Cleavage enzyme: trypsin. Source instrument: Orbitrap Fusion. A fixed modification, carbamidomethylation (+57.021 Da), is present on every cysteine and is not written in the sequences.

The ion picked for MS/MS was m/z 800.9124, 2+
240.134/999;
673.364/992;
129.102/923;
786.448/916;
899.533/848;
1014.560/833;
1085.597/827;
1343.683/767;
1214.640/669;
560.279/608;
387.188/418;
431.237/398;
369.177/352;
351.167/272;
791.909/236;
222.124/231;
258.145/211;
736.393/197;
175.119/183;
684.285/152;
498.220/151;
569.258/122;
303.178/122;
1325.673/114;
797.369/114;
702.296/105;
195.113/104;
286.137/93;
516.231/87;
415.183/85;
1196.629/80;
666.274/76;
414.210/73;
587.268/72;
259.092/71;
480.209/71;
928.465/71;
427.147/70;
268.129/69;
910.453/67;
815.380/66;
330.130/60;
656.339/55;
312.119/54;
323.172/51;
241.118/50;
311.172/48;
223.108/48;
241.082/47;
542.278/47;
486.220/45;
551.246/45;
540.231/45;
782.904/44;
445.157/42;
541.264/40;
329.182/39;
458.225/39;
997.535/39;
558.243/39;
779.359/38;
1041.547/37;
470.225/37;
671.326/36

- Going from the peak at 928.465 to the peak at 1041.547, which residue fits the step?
  Gap of 113.082 observed, consistent with residue mass 113.084 for leucine or isoleucine (L/I).

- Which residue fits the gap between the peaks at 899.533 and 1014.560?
  The gap equals 115.027 and corresponds to aspartate (D), which has a residue mass of 115.027.

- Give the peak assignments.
  175.119 → y(1) +R
303.178 → y(2) +Q
431.237 → y(3) +Q
560.279 → y(4) +E
673.364 → y(5) +L
786.448 → y(6) +L
899.533 → y(7) +L
1014.560 → y(8) +D
1085.597 → y(9) +A
1214.640 → y(10) +E
1343.683 → y(11) +E
736.393 → y(12)^2 +K
258.145 → b(2) +EK
387.188 → b(3) +E
516.231 → b(4) +E
587.268 → b(5) +A
702.296 → b(6) +D
815.380 → b(7) +L
928.465 → b(8) +L
1041.547 → b(9) +L
414.210 → y(3)-NH3
656.339 → y(5)-NH3
997.535 → y(8)-NH3
1196.629 → y(10)-H2O
1325.673 → y(11)-H2O
240.134 → b(2)-H2O
241.118 → b(2)-NH3
369.177 → b(3)-H2O
498.220 → b(4)-H2O
569.258 → b(5)-H2O
684.285 → b(6)-H2O
797.369 → b(7)-H2O
910.453 → b(8)-H2O
791.909 → prec-H2O^2
241.082 → internal-EE-H2O
259.092 → internal-EE
312.119 → internal-EEA-H2O
330.130 → internal-EEA
445.157 → internal-EEAD
458.225 → internal-KEEA

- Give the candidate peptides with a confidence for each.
  EKEEADLLLEQQR
Confidence: 99%
Lower-ranked matches: none found

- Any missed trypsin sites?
  Total missed: 1 (after K2).